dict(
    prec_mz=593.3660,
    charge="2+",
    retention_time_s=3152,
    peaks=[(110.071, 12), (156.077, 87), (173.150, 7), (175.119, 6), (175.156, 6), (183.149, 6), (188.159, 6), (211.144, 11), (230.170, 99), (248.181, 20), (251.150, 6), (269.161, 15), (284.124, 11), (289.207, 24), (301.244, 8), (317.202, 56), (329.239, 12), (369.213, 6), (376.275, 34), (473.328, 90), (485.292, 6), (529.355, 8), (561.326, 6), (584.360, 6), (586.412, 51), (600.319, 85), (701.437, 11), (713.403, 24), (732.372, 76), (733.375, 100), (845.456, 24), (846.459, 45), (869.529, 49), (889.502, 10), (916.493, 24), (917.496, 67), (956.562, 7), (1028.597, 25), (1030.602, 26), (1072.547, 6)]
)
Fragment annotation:
* 376.275 = y1
* 473.328 = y2
* 586.412 = y3
* 701.437 = y4
* 869.529 = y6
* 317.202 = b1
* 485.292 = b3
* 600.319 = b4
* 713.403 = b5
* 289.207 = a1
* 584.360 = p-H2O^2
* 284.124 = PAD internal
* 230.170 = whole tag
Hits:
#1 [+229.1629]-SPADLPK[+229.1629] - very high
Modifications: a TMT 6/10/11-plex tag on the N-terminus and a TMT 6/10/11-plex tag on K7
Elemental formula: C48[13C]8H94N10[15N]2O15
Precursor mass error: +0.3 ppm
Backbone bonds with an ion: 5 of 6
Source protein: Cathepsin Z (Ctsz, Q9WUU7)
Protein positions: 60-66
Taxon: Mus musculus
Precursor neutral mass: 1184.717 Da
Residues whose order the peaks leave open: P2-A3

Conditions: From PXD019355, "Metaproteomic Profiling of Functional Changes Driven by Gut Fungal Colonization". The material is from Mus musculus. Jejunal tissue lysed by bead-beating, trypsin digested, TMT 6-plex labelled, C18 nanoLC 120 min gradient, Orbitrap Fusion Lumos with MS2 and MS3 (SPS) acquisition. Recorded for this sample: material: jejunal tissue. Digestion: trypsin. Acquisition details: instrument Orbitrap Fusion Lumos, fragmentation HCD.